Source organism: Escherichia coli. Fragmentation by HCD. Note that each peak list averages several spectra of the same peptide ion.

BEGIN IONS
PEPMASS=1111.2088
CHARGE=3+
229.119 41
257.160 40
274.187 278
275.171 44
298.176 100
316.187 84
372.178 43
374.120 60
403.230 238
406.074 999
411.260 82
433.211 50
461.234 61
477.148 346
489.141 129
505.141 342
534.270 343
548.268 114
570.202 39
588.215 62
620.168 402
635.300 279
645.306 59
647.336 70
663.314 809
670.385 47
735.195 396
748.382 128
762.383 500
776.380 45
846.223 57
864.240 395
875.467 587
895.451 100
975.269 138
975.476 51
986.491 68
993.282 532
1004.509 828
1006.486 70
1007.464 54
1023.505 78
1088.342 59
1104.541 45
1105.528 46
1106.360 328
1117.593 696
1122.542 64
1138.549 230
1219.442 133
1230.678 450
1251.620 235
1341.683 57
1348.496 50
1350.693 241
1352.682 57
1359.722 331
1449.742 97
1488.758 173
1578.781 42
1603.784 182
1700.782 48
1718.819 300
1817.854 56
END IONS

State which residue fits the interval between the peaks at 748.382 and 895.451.
Gap of 147.069 observed, consistent with residue mass 147.068 for phenylalanine (F).

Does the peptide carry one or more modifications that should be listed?
Yes (dioxidation on W5).

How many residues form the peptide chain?
Residue count: 30.

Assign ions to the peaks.
275.171 is y2, 461.234 is y4, 548.268 is y5, 635.300 is y6, 748.382 is y7, 895.451 is y8, 1023.505 is y9, 1138.549 is y10, 1251.620 is y11, 1350.693 is y12, 1449.742 is y13, 1105.528 is y21²⁺, 316.187 is b3, 647.336 is b5, 776.380 is b6, 975.476 is b8, 1122.542 is b9, 257.160 is y2-H2O, 1006.486 is y9-NH3, 298.176 is b3-H2O, 411.260 is b4-H2O, 1104.541 is b9-H2O

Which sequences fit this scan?
TLTIW[Dioxidation]EAQFGDFANGAQVVIDQFISSGEQK
P(correct): 0.99